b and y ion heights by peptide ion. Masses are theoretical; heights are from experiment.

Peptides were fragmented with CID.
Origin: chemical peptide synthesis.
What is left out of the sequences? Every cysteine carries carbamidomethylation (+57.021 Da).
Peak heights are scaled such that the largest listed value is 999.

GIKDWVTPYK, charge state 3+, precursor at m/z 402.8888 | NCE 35
1) 147.113 39 y1
2) 150.108 1 b3^2+
3) 171.113 46 b2
4) 204.118 66 y3^2+
5) 207.621 3 b4^2+
6) 254.642 320 y4^2+
7) 299.208 13 b3
8) 300.661 26 b5^2+
9) 304.176 29 y5^2+
10) 310.176 46 y2
11) 350.195 808 b6^2+
12) 397.216 540 y6^2+
13) 400.719 1 b7^2+
14) 407.229 281 y3
15) 414.235 62 b4
16) 449.245 3 b8^2+
17) 454.729 9 y7^2+
18) 508.277 999 y4
19) 518.777 287 y8^2+
20) 530.777 41 b9^2+
21) 600.314 86 b5
22) 607.345 25 y5
23) 699.382 145 b6
24) 793.424 1 y6
25) 800.430 19 b7
26) 908.451 1 y7

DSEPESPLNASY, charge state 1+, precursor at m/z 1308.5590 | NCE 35
1) 429.162 3 b4
2) 454.193 5 y4
3) 558.204 4 b5
4) 567.277 4 y5
5) 645.236 20 b6
6) 664.330 400 y6
7) 742.289 7 b7
8) 751.362 185 y7
9) 855.373 96 b8
10) 880.405 6 y8
11) 969.416 139 b9
12) 977.457 999 y9
13) 1040.453 607 b10
14) 1106.500 86 y10
15) 1127.485 418 b11
16) 1193.532 14 y11

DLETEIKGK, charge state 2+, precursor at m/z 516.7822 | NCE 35
1) 147.113 3 y1
2) 204.134 102 y2
3) 229.118 350 b2
4) 287.682 1 y5^2+
5) 332.229 127 y3
6) 338.205 8 y6^2+
7) 358.161 155 b3
8) 402.727 234 y7^2+
9) 415.219 4 b7^2+
10) 443.729 2 b8^2+
11) 445.313 304 y4
12) 459.209 693 b4
13) 459.269 693 y8^2+
14) 574.356 230 y5
15) 588.251 114 b5
16) 675.404 999 y6
17) 701.335 100 b6
18) 804.446 904 y7
19) 829.430 11 b7
20) 886.452 46 b8
21) 917.530 2 y8

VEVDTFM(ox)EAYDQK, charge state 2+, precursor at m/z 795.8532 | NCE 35
1) 229.118 96 b2
2) 275.171 187 y2
3) 328.187 105 b3
4) 377.174 2 y6^2+
5) 390.198 464 y3
6) 443.214 123 b4
7) 450.692 1 y7^2+
8) 524.226 4 y8^2+
9) 544.261 108 b5
10) 553.262 593 y4
11) 574.750 53 y9^2+
12) 624.299 281 y5
13) 632.264 13 y10^2+
14) 681.798 999 y11^2+
15) 691.330 164 b6
16) 746.319 58 y12^2+
17) 753.341 333 y6
18) 838.365 137 b7
19) 900.377 484 y7
20) 967.408 139 b8
21) 1038.445 353 b9
22) 1047.445 431 y8
23) 1148.493 422 y9
24) 1201.508 399 b10
25) 1263.520 671 y10
26) 1316.535 347 b11
27) 1362.588 345 y11
28) 1444.594 136 b12
29) 1491.631 7 y12

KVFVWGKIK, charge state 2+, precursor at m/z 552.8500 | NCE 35
1) 223.160 1 y4^2+
2) 228.171 108 b2
3) 260.197 71 y2
4) 316.200 2 y5^2+
5) 359.208 11 b6^2+
6) 365.734 12 y6^2+
7) 375.239 63 b3
8) 388.292 32 y3
9) 423.255 6 b7^2+
10) 439.268 94 y7^2+
11) 445.313 185 y4
12) 474.307 163 b4
13) 479.797 84 b8^2+
14) 488.803 342 y8^2+
15) 631.393 412 y5
16) 660.387 110 b5
17) 717.408 49 b6
18) 730.461 239 y6
19) 845.503 135 b7
20) 877.529 999 y7
21) 958.587 248 b8
22) 976.598 559 y8

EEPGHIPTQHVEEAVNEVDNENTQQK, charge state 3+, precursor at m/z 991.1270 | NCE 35
1) 403.230 26 y3
2) 413.167 5 b4
3) 488.720 23 y8^2+
4) 495.238 7 b9^2+
5) 504.278 107 y4
6) 538.254 11 y9^2+
7) 550.226 113 b5
8) 563.767 53 b10^2+
9) 602.776 42 y10^2+
10) 613.302 137 b11^2+
11) 618.321 146 y5
12) 659.797 24 y11^2+
13) 663.310 348 b6
14) 709.331 2 y12^2+
15) 742.344 124 b13^2+
16) 747.363 195 y6
17) 760.362 50 b7
18) 777.863 466 b14^2+
19) 809.371 98 y14^2+
20) 827.397 999 b15^2+
21) 861.406 250 y7
22) 861.410 250 b8
23) 873.892 27 y15^2+
24) 884.418 290 b16^2+
25) 948.940 908 b17^2+
26) 976.433 344 y8
27) 998.474 39 b18^2+
28) 1055.985 388 y18^2+
29) 1055.987 388 b19^2+
30) 1075.501 297 y9
31) 1106.509 40 y19^2+
32) 1113.009 67 b20^2+
33) 1126.528 44 b10
34) 1204.544 167 y10
35) 1234.552 186 b22^2+
36) 1285.076 222 b23^2+
37) 1318.587 344 y11
38) 1354.639 22 b12
39) 1357.144 31 y24^2+
40) 1413.134 36 b25^2+
41) 1417.655 64 y12
42) 1483.681 35 b13
43) 1488.693 30 y13
44) 1617.735 32 y14
45) 1746.778 24 y15
46) 1845.846 3 y16
47) 1995.941 7 b18

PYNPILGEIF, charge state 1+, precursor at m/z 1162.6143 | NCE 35
1) 375.166 86 b3
2) 408.213 2 y3
3) 465.234 6 y4
4) 472.219 42 b4
5) 578.318 19 y5
6) 585.303 142 b5
7) 691.403 3 y6
8) 698.387 313 b6
9) 755.409 84 b7
10) 788.455 342 y7
11) 884.451 609 b8
12) 902.498 60 y8
13) 997.535 999 b9
14) 1065.562 2 y9

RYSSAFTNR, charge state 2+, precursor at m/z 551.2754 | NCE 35
1) 175.119 360 y1
2) 269.143 11 y4^2+
3) 283.140 7 b5^2+
4) 289.162 66 y2
5) 320.172 97 b2
6) 348.177 37 y6^2+
7) 390.210 103 y3
8) 407.198 120 b7^2+
9) 407.204 120 b3
10) 464.220 56 b8^2+
11) 473.225 39 y8^2+
12) 494.236 197 b4
13) 537.278 331 y4
14) 565.273 395 b5
15) 608.315 204 y5
16) 695.347 389 y6
17) 712.341 711 b6
18) 782.379 585 y7
19) 813.389 393 b7
20) 927.432 736 b8
21) 945.442 999 y8

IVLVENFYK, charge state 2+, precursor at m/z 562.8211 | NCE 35
1) 213.160 274 b2
2) 286.147 1 y4^2+
3) 310.176 25 y2
4) 326.244 130 b3
5) 350.669 1 y5^2+
6) 425.312 67 b4
7) 456.745 172 y7^2+
8) 457.245 172 y3
9) 506.279 16 y8^2+
10) 554.355 34 b5
11) 571.287 44 y4
12) 668.398 7 b6
13) 700.330 251 y5
14) 799.398 279 y6
15) 815.466 13 b7
16) 912.483 999 y7
17) 978.529 18 b8
18) 1011.551 24 y8

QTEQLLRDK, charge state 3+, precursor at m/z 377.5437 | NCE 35
1) 147.113 139 y1
2) 209.624 127 y3^2+
3) 230.114 38 b2
4) 262.140 54 y2
5) 266.166 455 y4^2+
6) 322.708 999 y5^2+
7) 359.156 178 b3
8) 386.737 676 y6^2+
9) 418.241 72 y3
10) 435.246 59 b7^2+
11) 451.259 777 y7^2+
12) 487.215 35 b4
13) 492.759 277 b8^2+
14) 501.783 167 y8^2+
15) 531.325 106 y4
16) 600.299 6 b5
17) 644.409 19 y5
18) 713.383 3 b6
19) 772.468 2 y6
20) 984.511 1 b8

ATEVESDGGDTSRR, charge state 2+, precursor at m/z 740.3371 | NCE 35
1) 302.135 121 b3
2) 331.220 23 y2
3) 374.688 790 y7^2+
4) 401.203 195 b4
5) 418.252 31 y3
6) 432.202 81 y8^2+
7) 475.718 469 y9^2+
8) 519.300 999 y4
9) 530.246 211 b5
10) 540.239 61 y10^2+
11) 589.773 645 y11^2+
12) 617.278 140 b6
13) 634.327 34 y5
14) 653.281 25 b13^2+
15) 654.295 114 y12^2+
16) 691.348 46 y6
17) 704.819 64 y13^2+
18) 732.305 186 b7
19) 748.370 463 y7
20) 789.326 43 b8
21) 846.348 159 b9
22) 863.397 37 y8
23) 950.429 63 y9
24) 961.375 306 b10
25) 1062.422 247 b11
26) 1079.471 30 y10
27) 1149.454 2 b12
28) 1178.540 11 y11
29) 1305.555 164 b13
30) 1307.582 10 y12